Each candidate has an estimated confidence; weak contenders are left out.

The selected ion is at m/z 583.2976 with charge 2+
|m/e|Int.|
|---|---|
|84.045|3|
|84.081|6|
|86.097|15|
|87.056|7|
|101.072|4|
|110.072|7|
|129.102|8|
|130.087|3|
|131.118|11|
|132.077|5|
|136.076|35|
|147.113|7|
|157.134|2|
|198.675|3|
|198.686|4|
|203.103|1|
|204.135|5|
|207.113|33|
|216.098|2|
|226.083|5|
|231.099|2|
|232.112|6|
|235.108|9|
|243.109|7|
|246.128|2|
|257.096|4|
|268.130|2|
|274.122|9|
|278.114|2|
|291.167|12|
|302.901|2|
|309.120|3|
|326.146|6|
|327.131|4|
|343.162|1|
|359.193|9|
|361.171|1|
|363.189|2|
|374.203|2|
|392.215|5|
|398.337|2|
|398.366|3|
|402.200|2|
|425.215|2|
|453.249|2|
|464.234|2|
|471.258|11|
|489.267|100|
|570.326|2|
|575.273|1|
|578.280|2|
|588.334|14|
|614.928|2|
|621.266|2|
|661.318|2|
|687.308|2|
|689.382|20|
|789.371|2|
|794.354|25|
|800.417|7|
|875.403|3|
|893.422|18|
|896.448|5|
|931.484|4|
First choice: AYNQTVPTSGK
Conf.: 99%
Modifications: none
Precursor error: +2.7 ppm
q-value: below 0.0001
Precursor neutral mass: 1164.581 Da
Order not fixed by the main ion series: A1-Y2, N3-Q4
Identified fragments: 147.113 (y1+) | 204.135 (y2+) | 291.167 (y3+) | 392.215 (y4+) | 489.267 (y5+) | 588.334 (y6+) | 689.382 (y7+) | 931.484 (y9+) | 235.108 (b2+) | 129.102 (y1-H2O+) | 130.087 (y1-NH3+) | 374.203 (y4-H2O+) | 471.258 (y5-H2O+) | 570.326 (y6-H2O+) | 800.417 (y8-NH3+) | 207.113 (a2+) | 243.109 (int NQ) | 278.114 (int YN) | 343.162 (int PTSG) | 84.045 (Q-NH3 immonium) | 84.081 (K-NH3 immonium) | 87.056 (N immonium) | 101.072 (Q immonium) | 136.076 (Y immonium)
Probably mixed in: LC[Carbamidomethyl]VSENTSEK (2+), giving 274.122 (b2+) | 363.189 (y3+) | 464.234 (y4+) | 578.280 (y5+) | 794.354 (y7+) | 893.422 (y8+)

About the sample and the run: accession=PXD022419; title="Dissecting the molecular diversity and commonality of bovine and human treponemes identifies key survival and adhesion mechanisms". Experimental condition: organism: Treponema phagedenis; material: cell pellet. The proteins had been digested by trypsin. The instrument was Q Exactive.